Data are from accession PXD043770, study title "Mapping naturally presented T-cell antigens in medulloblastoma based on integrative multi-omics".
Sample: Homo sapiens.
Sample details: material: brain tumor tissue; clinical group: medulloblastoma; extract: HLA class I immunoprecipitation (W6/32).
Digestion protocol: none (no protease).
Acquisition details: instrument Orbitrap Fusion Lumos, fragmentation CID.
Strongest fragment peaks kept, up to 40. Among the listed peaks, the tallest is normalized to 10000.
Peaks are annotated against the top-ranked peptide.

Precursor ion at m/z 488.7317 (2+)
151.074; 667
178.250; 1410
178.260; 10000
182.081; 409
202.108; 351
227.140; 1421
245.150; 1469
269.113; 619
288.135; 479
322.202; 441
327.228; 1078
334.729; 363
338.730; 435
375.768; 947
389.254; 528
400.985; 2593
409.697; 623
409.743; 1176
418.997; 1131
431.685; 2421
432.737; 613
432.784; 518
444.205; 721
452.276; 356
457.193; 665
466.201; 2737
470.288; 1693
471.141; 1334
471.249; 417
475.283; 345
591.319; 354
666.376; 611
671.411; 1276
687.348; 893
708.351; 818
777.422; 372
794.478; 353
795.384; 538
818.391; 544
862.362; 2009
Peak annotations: 182.081: y1, 269.113: y2, 409.697: y7++, 444.205: y8-H2O++, 687.348: y6, 708.351: b7, 795.384: b8, 818.391: y7
Candidates, best first:
- ASMPHALSY (prob. 90%)
Mods: none
Elemental formula: C43H65N11O13S
Calculated monoisotopic mass: 975.4484 Da
Matched intensity: 11%
Bond coverage: 4 of 8
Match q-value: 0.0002
Protein match: Integrin alpha-10 (ITGA10, O75578)
Residues: 602-610
Neutral mass: 975.449 Da